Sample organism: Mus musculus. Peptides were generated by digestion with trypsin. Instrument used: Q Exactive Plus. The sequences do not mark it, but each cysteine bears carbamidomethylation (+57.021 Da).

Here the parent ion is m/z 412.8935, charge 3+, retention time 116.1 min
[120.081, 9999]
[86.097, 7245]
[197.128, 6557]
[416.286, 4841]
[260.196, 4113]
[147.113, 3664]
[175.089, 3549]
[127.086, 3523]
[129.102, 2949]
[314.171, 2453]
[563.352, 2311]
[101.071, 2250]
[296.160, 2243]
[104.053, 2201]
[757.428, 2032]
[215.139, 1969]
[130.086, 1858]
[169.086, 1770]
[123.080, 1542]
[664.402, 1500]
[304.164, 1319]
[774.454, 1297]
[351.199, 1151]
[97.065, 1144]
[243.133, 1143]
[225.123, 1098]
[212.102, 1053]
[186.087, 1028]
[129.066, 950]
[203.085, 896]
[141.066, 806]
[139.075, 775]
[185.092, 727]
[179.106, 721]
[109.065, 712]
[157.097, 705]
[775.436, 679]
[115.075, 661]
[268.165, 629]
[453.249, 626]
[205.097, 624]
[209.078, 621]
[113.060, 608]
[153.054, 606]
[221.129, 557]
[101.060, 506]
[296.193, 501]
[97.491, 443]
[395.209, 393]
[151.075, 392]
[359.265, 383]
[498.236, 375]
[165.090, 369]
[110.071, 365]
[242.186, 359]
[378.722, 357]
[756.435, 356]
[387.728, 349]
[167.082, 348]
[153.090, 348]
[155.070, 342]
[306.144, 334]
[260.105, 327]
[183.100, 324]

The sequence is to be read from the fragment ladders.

The precursor, m/z 412.8935 with charge state 3+, has neutral mass 1235.659 Da.

From the C-terminus, the y series, with water plus one proton (19.018) as its origin:
y1 147.113: +128.095 = K
y2 260.196: +113.083 = L/I
y3 359.265: +99.069 = V
y4 416.286: +57.021 = G
y5 563.352: +147.066 = F
y6 664.402: +101.050 = T
The last y ion falls 572.26 short of MH+, which corresponds to an open gap

b ladder (N-terminus first), start = proton (1.007):
b2 243.133: +242.126 = tentatively E + L/I, or K + N, order unknown
b3 314.171: +71.038 = A

Between the cleavages of b 314.171 and y 664.402, by the precursor mass: 259.10 = tentatively C(+57.02) + V, or M + Q, order unknown

These singly charged ions give only part of the sequence: [gap 242.126]A[gap 259.10]TFGVLK. I and L are not distinguished.

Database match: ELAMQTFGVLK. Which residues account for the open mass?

The gap of 242.126 is EL, calculated 242.127.
The gap of 259.10 is MQ, calculated 259.099.
Calculated mass 1235.658 Da; observed 1235.659 Da.

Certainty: 99%
Annotated peaks: imm F 120.081 | imm L/I 86.097 | y4 416.286 | y2 260.196 | y1 147.113 | AM-28 internal 175.089 | y1-18 129.102 | b3 314.171 | y5 563.352 | imm Q 101.071 | b3-18 296.160 | imm M 104.053 | a2 215.139 | y1-17 130.086 | y6 664.402 | FGV internal 304.164 | y7-18 774.454 | b2 243.133 | b2-18 225.123 | AM internal 203.085 | GV internal 157.097 | y7-17 775.436 | y8-18(2+) 453.249 | FG internal 205.097 | y3 359.265 | y2-18 242.186 | y7-18(2+) 387.728 | TFG internal 306.144 | MQ internal 260.105